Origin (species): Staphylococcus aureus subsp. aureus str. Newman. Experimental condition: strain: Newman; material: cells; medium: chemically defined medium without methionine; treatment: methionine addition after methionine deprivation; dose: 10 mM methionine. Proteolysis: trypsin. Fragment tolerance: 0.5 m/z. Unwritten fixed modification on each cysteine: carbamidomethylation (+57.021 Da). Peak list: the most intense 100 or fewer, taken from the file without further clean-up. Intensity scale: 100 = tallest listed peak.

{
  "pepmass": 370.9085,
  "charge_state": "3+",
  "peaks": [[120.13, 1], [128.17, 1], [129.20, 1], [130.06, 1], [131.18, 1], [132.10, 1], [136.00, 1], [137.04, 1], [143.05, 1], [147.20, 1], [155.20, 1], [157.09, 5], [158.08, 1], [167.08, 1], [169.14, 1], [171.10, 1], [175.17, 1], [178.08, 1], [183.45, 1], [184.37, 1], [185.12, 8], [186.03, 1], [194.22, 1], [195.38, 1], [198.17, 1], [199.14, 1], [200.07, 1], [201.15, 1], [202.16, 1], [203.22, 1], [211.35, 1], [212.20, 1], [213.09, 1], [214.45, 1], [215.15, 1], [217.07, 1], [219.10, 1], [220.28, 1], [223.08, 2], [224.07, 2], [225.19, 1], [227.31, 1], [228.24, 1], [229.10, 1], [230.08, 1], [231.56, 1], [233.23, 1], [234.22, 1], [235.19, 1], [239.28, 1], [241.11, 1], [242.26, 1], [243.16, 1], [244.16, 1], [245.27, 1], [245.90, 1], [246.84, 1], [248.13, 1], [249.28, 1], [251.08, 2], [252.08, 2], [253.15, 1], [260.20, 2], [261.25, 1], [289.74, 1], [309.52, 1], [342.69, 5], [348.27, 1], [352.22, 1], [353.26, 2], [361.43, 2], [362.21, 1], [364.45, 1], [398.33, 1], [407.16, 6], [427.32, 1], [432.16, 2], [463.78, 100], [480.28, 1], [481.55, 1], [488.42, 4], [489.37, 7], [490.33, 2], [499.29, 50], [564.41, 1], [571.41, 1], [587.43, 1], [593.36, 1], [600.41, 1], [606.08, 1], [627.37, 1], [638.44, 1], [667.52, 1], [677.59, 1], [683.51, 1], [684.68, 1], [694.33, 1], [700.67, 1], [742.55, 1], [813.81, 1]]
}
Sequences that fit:
1. IAIELHLK[Label:13C(6)15N(2)]R[Label:13C(6)15N(4)] 0.99
Modifications: a heavy SILAC label on K8 and a heavy SILAC label on R9
Theoretical neutral mass: 1109.7040 Da
Precursor mass error: -0.3 ppm
Cleavages seen: 3 of 8
Precursor neutral mass: 1109.704 Da
Residues the ladder does not order: A2-I3, L5-R9
Matched peaks: 342.69: y(5)++ | 407.16: y(6)++ | 499.29: y(8)++ | 157.09: a(2) | 185.12: y(1) or b(2) | 463.78: y(7)++ or b(8)++